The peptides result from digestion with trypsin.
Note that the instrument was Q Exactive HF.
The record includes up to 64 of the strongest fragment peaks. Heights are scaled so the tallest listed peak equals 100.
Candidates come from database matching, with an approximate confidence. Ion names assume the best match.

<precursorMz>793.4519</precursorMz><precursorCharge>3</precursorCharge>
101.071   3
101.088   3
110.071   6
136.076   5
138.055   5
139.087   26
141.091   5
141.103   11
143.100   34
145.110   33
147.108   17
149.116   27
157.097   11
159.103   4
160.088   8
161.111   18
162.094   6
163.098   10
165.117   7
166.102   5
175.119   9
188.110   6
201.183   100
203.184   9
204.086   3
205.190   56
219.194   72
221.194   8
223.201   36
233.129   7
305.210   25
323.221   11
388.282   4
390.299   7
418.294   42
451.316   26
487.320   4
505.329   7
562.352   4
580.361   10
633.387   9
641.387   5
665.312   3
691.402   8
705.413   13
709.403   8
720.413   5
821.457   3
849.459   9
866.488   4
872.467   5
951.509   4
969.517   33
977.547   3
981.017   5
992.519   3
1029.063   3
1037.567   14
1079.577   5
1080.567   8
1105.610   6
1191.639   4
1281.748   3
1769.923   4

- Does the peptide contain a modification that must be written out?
  Yes (an iTRAQ 8-plex tag on the N-terminus, an iTRAQ 8-plex tag on K6 and an iTRAQ 8-plex tag on K12).

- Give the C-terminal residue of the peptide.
  Residue: lysine (K).

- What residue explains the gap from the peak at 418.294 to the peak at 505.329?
  With a residue mass of 87.032, serine (S) matches the gap of 87.035.

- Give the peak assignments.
  - Imm-Q, 101.071
- Imm-Y, 136.076
- intact tag, 305.210
- a1, 390.299
- b1, 418.294
- y1, 451.316
- b2-H2O, 487.320
- b2, 505.329
- y2-H2O, 562.352
- y2, 580.361
- b3, 633.387
- b6++, 641.387
- y3-H2O, 691.402
- b7++, 705.413
- y3, 709.403
- b4, 720.413
- y8-NH3++, 821.457
- b5, 849.459
- y4, 872.467
- y5-H2O, 951.509
- y5, 969.517
- y11++, 981.017
- y6-H2O, 1079.577
- b6, 1281.748

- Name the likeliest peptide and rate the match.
  [iTRAQ8plex]-LSQSEK[iTRAQ8plex]QPYEEK[iTRAQ8plex] (firm)

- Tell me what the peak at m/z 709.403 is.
  The peak at m/z 709.403 belongs to y3, i.e. the last 3 residues (EEK), charge 1+.

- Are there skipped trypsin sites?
  1 in total, after K6.